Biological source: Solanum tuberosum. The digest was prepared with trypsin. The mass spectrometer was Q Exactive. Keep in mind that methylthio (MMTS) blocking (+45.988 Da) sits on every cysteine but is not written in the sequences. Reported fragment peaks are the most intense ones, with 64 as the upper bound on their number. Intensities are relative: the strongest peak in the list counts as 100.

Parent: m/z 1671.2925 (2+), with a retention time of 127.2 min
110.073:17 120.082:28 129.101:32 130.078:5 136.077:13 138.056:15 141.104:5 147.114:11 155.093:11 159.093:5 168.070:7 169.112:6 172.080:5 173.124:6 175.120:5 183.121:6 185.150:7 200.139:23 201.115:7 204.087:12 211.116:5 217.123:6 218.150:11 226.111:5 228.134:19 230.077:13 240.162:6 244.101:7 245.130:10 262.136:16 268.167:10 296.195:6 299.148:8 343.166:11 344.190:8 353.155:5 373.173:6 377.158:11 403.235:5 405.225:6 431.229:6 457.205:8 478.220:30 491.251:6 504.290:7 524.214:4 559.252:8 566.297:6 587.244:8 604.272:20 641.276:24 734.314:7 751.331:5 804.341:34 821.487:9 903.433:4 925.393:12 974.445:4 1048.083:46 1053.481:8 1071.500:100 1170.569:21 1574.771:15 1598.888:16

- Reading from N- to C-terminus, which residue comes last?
  K, lysine.

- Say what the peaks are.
  y1 = 147.114, y2 = 262.136, y4 = 478.220, y5 = 641.276, y6 = 804.341, y8 = 974.445, y9 = 1071.500, y10 = 1170.569, y14 = 1574.771, b2 = 228.134, b3 = 343.166, b4 = 457.205, b5 = 604.272, b6 = 751.331, y1-18 = 129.101, y3-18 = 373.173, y9-18 = 1053.481, b5-17 = 587.244, b6-17 = 734.314, a2 = 200.139, int(DN) = 230.077, int(PGI) = 268.167, int(PGHI) = 405.225, int(PGIY) = 431.229, int(PGHIV) = 504.290, int(DNFF) = 524.214, imm. H = 110.073, imm. F = 120.082, imm. Y = 136.077

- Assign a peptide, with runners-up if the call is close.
    NIDNFFAENEQLAFNPGHIVPGIYYSEDK (confident, 99%)

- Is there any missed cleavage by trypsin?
  No missed sites.